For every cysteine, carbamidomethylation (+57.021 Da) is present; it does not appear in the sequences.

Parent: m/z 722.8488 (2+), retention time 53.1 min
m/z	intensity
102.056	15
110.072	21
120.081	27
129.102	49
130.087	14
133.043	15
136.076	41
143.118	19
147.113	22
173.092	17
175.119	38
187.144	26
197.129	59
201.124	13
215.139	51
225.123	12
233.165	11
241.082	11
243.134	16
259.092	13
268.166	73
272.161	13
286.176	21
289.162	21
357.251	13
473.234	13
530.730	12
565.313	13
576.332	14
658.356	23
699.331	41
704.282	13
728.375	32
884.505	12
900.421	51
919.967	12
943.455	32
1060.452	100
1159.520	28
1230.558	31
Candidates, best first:
#1 ITAVCGDYYIGGR (high)
Modified residues: only the fixed ones | Intensity explained: 61% | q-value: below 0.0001 | Observed mass: 1443.683 Da | Order taken from the database: I1-T2, G6-D7, Y9-I10
Annotated peaks:
102.056	15	n/a
110.072	21	n/a
120.081	27	n/a
129.102	49	n/a
130.087	14	n/a
133.043	15	imm C(cam)
136.076	41	imm Y
143.118	19	n/a
147.113	22	n/a
173.092	17	internal-TA
175.119	38	y1
187.144	26	a2
197.129	59	b2-H2O
201.124	13	n/a
215.139	51	b2
225.123	12	n/a
233.165	11	n/a
241.082	11	n/a
243.134	16	n/a
259.092	13	n/a
268.166	73	b3-H2O
272.161	13	internal-TAV
286.176	21	b3
289.162	21	y3
357.251	13	n/a
473.234	13	n/a
530.730	12	y9++
565.313	13	y5
576.332	14	n/a
658.356	23	n/a
699.331	41	n/a
704.282	13	n/a
728.375	32	y6
884.505	12	n/a
900.421	51	y8
919.967	12	n/a
943.455	32	n/a
1060.452	100	y9
1159.520	28	y10
1230.558	31	y11

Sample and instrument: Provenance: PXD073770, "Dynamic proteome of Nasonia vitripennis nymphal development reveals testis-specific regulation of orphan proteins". In terms of species, the sample is from Nasonia vitripennis. The digesting enzyme was trypsin. The instrument used was Q Exactive HF.